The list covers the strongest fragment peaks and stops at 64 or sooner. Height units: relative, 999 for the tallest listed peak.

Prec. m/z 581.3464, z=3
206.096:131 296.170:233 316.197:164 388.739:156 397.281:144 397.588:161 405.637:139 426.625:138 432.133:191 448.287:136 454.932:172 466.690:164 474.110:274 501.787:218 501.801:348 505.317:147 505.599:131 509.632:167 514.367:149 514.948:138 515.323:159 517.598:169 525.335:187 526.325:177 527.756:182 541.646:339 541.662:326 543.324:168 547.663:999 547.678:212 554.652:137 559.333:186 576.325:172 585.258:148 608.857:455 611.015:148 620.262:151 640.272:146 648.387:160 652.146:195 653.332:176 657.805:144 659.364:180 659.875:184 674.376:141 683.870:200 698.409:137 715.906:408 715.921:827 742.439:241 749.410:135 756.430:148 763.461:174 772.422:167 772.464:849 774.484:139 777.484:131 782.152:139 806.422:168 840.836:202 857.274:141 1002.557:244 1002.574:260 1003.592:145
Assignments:
mz,ion
648.387,y5
388.739,y6²⁺
1002.574,y8
501.787,y8²⁺
608.857,y10²⁺
715.921,y12²⁺
772.464,y13²⁺
547.663,y14³⁺
526.325,b5
763.461,y13-H2O²⁺
Peptide: TPLLTTLPEKVRNFL - fairly confident
Modifications: none; Chemical formula: C81H136N20O22; Calculated monoisotopic mass: 1741.0138 Da; Precursor mass error: +2.0 ppm; Explained intensity: 31%; Backbone bonds with an ion: 7 of 14; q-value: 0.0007; From protein: 3-hydroxyacyl-CoA dehydrogenase type-2 (Hsd17b10, O08756); Measured neutral mass: 1741.017 Da; Residues the ladder does not order: L4-T5, T6-L7, P8-E9, V11-L15

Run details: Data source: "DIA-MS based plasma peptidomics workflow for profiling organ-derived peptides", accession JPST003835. The sample was sourced from Mus musculus. Sample details: material: liver; extract: endogenous peptide extract. Digestion: none; peptides measured without protease treatment. Instrument for these spectra: timsTOF HT.